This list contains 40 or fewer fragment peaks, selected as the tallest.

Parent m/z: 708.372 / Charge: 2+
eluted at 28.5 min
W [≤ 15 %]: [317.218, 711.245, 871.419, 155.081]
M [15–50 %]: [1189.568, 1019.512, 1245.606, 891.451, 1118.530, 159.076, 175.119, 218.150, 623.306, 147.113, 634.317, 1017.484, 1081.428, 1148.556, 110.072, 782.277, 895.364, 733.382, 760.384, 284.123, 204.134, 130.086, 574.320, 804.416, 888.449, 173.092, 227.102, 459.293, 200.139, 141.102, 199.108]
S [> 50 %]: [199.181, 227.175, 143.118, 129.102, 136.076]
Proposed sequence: LLATEQE[+57.0215]DAAVAK
Estimated confidence: probable
Modified residues: carbamidomethylation on E7
Elemental formula: C60H102N16O23
Monoisotopic mass: 1414.7304 Da
Share of listed intensity explained: 46%
Bonds covered: 10 of 12
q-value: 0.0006
From protein: Ribosome-binding protein 1 (RRBP1, F7D6P8)
Measured neutral mass: 1414.729 Da
Order taken from the database: none
Explained peaks: 199.181 = a2 | 227.175 = b2 | 129.102 = y1-H2O | 1189.568 = y11 | 1118.530 = y10 | 218.150 = y2 | 147.113 = y1 | 1017.484 = y9 | 760.384 = y7 | 130.086 = y1-NH3 | 574.320 = y6 | 888.449 = y8 | 459.293 = y5 | 200.139 = y2-H2O | 317.218 = y3 | 871.419 = y8-NH3

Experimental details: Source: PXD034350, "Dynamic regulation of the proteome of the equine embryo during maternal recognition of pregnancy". Sample source (organism): Equus caballus. The study examines how the proteome and transcriptome of the equine embryo change during maternal recognition of pregnancy. Embryos were collected by uterine flushing from mares on days 10 to 13 after ovulation, and proteins were compared mainly between small (≤5 mm) and large (≥7 mm) embryos. Sample details: material: embryo (conceptus). Proteins were digested with trypsin. Measured on Q Exactive HF (HCD).